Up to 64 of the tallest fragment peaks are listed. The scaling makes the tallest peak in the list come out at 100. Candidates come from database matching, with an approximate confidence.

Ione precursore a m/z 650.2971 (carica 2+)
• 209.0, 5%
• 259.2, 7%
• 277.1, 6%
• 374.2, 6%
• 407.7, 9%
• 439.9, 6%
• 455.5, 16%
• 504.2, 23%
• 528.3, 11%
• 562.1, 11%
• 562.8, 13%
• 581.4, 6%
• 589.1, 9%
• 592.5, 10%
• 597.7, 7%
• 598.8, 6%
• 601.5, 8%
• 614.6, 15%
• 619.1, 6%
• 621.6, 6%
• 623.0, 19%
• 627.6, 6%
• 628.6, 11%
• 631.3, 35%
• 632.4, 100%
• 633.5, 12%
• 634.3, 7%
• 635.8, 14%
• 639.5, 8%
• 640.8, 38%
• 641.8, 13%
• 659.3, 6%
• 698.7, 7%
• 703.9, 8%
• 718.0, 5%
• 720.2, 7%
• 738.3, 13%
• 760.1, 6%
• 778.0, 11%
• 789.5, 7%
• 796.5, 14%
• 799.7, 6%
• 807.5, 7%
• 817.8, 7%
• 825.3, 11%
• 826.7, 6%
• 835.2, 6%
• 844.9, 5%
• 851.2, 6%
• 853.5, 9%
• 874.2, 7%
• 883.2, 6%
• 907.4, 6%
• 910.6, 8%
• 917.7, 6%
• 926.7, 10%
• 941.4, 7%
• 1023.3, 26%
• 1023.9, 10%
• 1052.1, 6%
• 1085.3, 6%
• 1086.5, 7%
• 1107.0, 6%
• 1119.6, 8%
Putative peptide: QSSATSSFGGLGGGS - near certain, 99%
Elemental formula: C52H82N16O23
Calculated monoisotopic mass: 1298.5739 Da
Mass error: +4.4 ppm
Cleavages seen: 6 of 14
Taxon: Homo sapiens
Residues whose order the peaks leave open: Q1-A4, S7-F8, G10-L11, G12-S15
Matched peaks:
259.2 → y4-18
277.1 → y4
374.2 → b4
504.2 → y7
562.1 → b6
631.3 → b7-18
640.8 → p-18^2
720.2 → y9-18
738.3 → y9
796.5 → b8
807.5 → y10-18
825.3 → y10
835.2 → b9-18
853.5 → b9
1023.3 → b11
1119.6 → b13-18

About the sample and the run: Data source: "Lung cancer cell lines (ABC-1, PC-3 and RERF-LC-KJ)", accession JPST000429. The sample material stems from Homo sapiens. The proteins had been digested by trypsin. Tandem mass spectra were obtained on LTQ Orbitrap by means of CID fragmentation. Fragments were measured at unit resolution, so match them within 0.5 m/z.